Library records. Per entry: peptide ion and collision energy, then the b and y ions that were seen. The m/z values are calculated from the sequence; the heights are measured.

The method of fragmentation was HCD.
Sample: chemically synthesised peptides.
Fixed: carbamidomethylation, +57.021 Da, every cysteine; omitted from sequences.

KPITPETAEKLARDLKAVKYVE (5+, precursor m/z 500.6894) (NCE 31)
- m/z 440.2867 intensidad 100 = b(4)+
- m/z 612.0193 intensidad 73 = y(16)+++
- m/z 148.0604 intensidad 53 = y(1)+
- m/z 339.2391 intensidad 40 = b(3)+
- m/z 475.2895 intensidad 36 = y(8)++
- m/z 578.3367 intensidad 35 = y(15)+++
- m/z 687.3844 intensidad 32 = y(18)+++
- m/z 666.3821 intensidad 26 = b(6)+
- m/z 538.2871 intensidad 20 = y(4)+
- m/z 708.3926 intensidad 17 = y(6)+
- m/z 247.1288 intensidad 17 = y(2)+
- m/z 655.0334 intensidad 17 = y(17)+++
- m/z 517.6227 intensidad 16 = b(14)+++
- m/z 226.1550 intensidad 16 = b(2)+
- m/z 554.6577 intensidad 15 = y(14)+++
- m/z 721.0670 intensidad 14 = y(19)+++
- m/z 702.9141 intensidad 12 = y(12)++
- m/z 511.6435 intensidad 11 = y(13)+++
- m/z 637.3555 intensidad 10 = y(5)+
- m/z 555.3174 intensidad 10 = b(15)+++
- m/z 418.7475 intensidad 8 = y(7)++
- m/z 766.9616 intensidad 7 = y(13)++
- m/z 537.3395 intensidad 6 = b(5)+
- m/z 697.4159 intensidad 6 = b(19)+++
- m/z 646.3721 intensidad 5 = y(11)++
- m/z 832.4725 intensidad 5 = b(15)++
- m/z 598.0157 intensidad 5 = b(16)+++
- m/z 269.1734 intensidad 5 = b(5)++
- m/z 831.4828 intensidad 5 = y(14)++
- m/z 333.6947 intensidad 4 = b(6)++
- m/z 917.5253 intensidad 4 = y(16)++
- m/z 479.2804 intensidad 3 = b(13)+++
- m/z 867.0015 intensidad 3 = y(15)++
- m/z 410.1922 intensidad 3 = y(3)+
- m/z 384.2185 intensidad 2 = b(7)++
- m/z 836.4876 intensidad 2 = y(7)+
- m/z 982.0466 intensidad 2 = y(17)++
- m/z 220.6470 intensidad 2 = b(4)++
- m/z 751.7704 intensidad 2 = b(20)+++
- m/z 654.7176 intensidad 2 = b(18)+++
- m/z 354.7000 intensidad 2 = y(6)++

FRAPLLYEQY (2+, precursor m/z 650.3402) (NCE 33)
- m/z 698.4348 intensidad 100 = b(6)+
- m/z 861.4981 intensidad 66 = b(7)+
- m/z 990.5407 intensidad 62 = b(8)+
- m/z 585.3508 intensidad 29 = b(5)+
- m/z 182.0812 intensidad 24 = y(1)+
- m/z 1118.5994 intensidad 15 = b(9)+
- m/z 310.1397 intensidad 14 = y(2)+
- m/z 375.2139 intensidad 6 = b(3)+
- m/z 431.2527 intensidad 6 = b(7)++
- m/z 304.1768 intensidad 6 = b(2)+
- m/z 495.7740 intensidad 3 = b(8)++
- m/z 349.7210 intensidad 3 = b(6)++
- m/z 439.1823 intensidad 1 = y(3)+
- m/z 472.2667 intensidad 1 = b(4)+
- m/z 602.2457 intensidad 1 = y(4)+
- m/z 925.4666 intensidad 1 = y(7)+
- m/z 559.8033 intensidad 1 = b(9)++
- m/z 715.3297 intensidad 1 = y(5)+

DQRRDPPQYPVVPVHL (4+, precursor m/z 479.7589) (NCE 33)
- m/z 497.2467 intensidad 100 = b(8)++
- m/z 578.7783 intensidad 97 = b(9)++
- m/z 269.1608 intensidad 68 = y(2)+
- m/z 465.2820 intensidad 65 = y(4)+
- m/z 676.8389 intensidad 35 = b(11)++
- m/z 671.3220 intensidad 28 = b(5)+
- m/z 564.3504 intensidad 26 = y(5)+
- m/z 132.1019 intensidad 23 = y(1)+
- m/z 384.6910 intensidad 19 = b(6)++
- m/z 336.1646 intensidad 19 = b(5)++
- m/z 380.7394 intensidad 14 = y(7)++
- m/z 760.4716 intensidad 10 = y(7)+
- m/z 233.1446 intensidad 7 = y(4)++
- m/z 627.3047 intensidad 6 = b(10)++
- m/z 368.2292 intensidad 5 = y(3)+
- m/z 556.2950 intensidad 5 = b(4)+
- m/z 433.2174 intensidad 5 = b(7)++
- m/z 331.8335 intensidad 3 = b(8)+++
- m/z 278.6512 intensidad 2 = b(4)++
- m/z 400.1939 intensidad 2 = b(3)+
- m/z 244.0928 intensidad 2 = b(2)+
- m/z 282.6788 intensidad 1 = y(5)++
- m/z 558.3143 intensidad 1 = y(14)+++
- m/z 462.2711 intensidad 1 = y(8)++
- m/z 386.1880 intensidad 1 = b(9)+++

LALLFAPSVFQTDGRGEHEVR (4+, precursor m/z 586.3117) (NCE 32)
- m/z 857.4188 intensidad 100 = y(15)++
- m/z 571.9483 intensidad 99 = y(15)+++
- m/z 715.8422 intensidad 62 = y(12)++
- m/z 185.1284 intensidad 55 = b(2)+
- m/z 808.8924 intensidad 48 = y(14)++
- m/z 298.2125 intensidad 44 = b(3)+
- m/z 892.9374 intensidad 37 = y(16)++
- m/z 642.3080 intensidad 29 = y(11)++
- m/z 765.3764 intensidad 29 = y(13)++
- m/z 470.2414 intensidad 28 = y(8)++
- m/z 966.4716 intensidad 24 = y(17)++
- m/z 578.2787 intensidad 24 = y(10)++
- m/z 274.1874 intensidad 18 = y(2)+
- m/z 175.1190 intensidad 11 = y(1)+
- m/z 595.6273 intensidad 6 = y(16)+++
- m/z 403.2299 intensidad 6 = y(3)+
- m/z 411.2966 intensidad 5 = b(4)+
- m/z 939.4755 intensidad 5 = y(8)+
- m/z 540.2889 intensidad 5 = y(4)+
- m/z 527.7549 intensidad 5 = y(9)++

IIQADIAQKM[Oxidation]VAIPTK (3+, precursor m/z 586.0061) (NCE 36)
- m/z 345.2133 intensidad 100 = y(3)+
- m/z 147.1128 intensidad 24 = y(1)+
- m/z 248.1605 intensidad 19 = y(2)+
- m/z 227.1754 intensidad 15 = b(2)+
- m/z 529.3344 intensidad 12 = y(5)+
- m/z 458.2973 intensidad 10 = y(4)+
- m/z 701.3922 intensidad 8 = y(13)++
- m/z 903.5332 intensidad 7 = y(8)+
- m/z 1102.6289 intensidad 6 = y(10)+
- m/z 775.4382 intensidad 5 = y(7)+
- m/z 628.4028 intensidad 5 = y(6)+
- m/z 765.4214 intensidad 2 = y(14)++
- m/z 725.4192 intensidad 2 = b(7)+
- m/z 551.8181 intensidad 2 = y(10)++
- m/z 608.3601 intensidad 2 = y(11)++

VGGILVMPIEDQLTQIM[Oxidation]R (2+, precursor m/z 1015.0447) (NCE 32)
- m/z 1359.6937 intensidad 100 = y(11)+
- m/z 440.2867 intensidad 75 = b(5)+
- m/z 327.2027 intensidad 51 = b(4)+
- m/z 1490.7341 intensidad 42 = y(12)+
- m/z 539.3552 intensidad 29 = b(6)+
- m/z 214.1186 intensidad 19 = b(3)+
- m/z 905.4873 intensidad 16 = y(7)+
- m/z 1149.5569 intensidad 14 = y(9)+
- m/z 1589.8026 intensidad 13 = y(13)+
- m/z 680.3505 intensidad 13 = y(11)++
- m/z 670.3956 intensidad 9 = b(7)+
- m/z 1020.5143 intensidad 9 = y(8)+
- m/z 175.1190 intensidad 8 = y(1)+
- m/z 664.3447 intensidad 8 = y(5)+
- m/z 745.8707 intensidad 7 = y(12)++
- m/z 322.1544 intensidad 6 = y(2)+
- m/z 563.2970 intensidad 6 = y(4)+
- m/z 435.2384 intensidad 6 = y(3)+
- m/z 1702.8866 intensidad 5 = y(14)+
- m/z 777.4287 intensidad 4 = y(6)+
- m/z 1262.6409 intensidad 4 = y(10)+
- m/z 157.0972 intensidad 3 = b(2)+
- m/z 767.4484 intensidad 1 = b(8)+